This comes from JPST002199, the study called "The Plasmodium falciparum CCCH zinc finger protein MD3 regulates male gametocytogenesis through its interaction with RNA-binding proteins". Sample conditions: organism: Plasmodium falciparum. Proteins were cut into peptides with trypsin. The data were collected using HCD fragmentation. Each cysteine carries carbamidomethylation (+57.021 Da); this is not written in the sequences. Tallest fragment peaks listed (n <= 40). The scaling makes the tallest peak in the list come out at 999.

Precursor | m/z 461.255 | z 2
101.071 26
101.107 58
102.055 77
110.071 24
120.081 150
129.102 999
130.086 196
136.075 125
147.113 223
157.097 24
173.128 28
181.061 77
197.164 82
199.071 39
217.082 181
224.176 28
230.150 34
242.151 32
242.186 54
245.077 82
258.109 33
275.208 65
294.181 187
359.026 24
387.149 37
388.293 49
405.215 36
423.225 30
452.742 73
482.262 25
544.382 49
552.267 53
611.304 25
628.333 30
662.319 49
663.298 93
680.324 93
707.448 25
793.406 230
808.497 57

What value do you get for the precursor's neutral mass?
The value is 920.495 Da, the product of (m/z − 1.00728) and 2.

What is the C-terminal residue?
Lysine, written K.

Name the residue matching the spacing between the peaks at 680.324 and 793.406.
Between the peaks lies a gap of 113.082, matching leucine or isoleucine (L/I), for which the residue mass is 113.084.

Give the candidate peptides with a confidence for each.
#1 KLQEEFK | confident

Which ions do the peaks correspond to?
mz,ion
147.11,y1+
294.18,y2+
423.23,y3+
552.27,y4+
680.32,y5+
793.41,y6+
242.19,b2+
628.33,b5+
129.10,y1-H2O+
130.09,y1-NH3+
405.22,y3-H2O+
662.32,y5-H2O+
663.30,y5-NH3+
224.18,b2-H2O+
482.26,b4-NH3+
611.30,b5-NH3+
101.11,a1+
452.74,prec-NH3++
242.15,int. LQ
258.11,int. QE
387.15,int. QEE
101.07,Q immonium
102.06,E immonium
120.08,F immonium

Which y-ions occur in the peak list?
y1, y2, y3, y4, y5 and y6.

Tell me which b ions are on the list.
b2 and b5.

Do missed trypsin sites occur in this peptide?
1 altogether: after K1.

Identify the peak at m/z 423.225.
The peak at m/z 423.225 is the ion y3+, which here means the last 3 residues (EFK), charge 1+.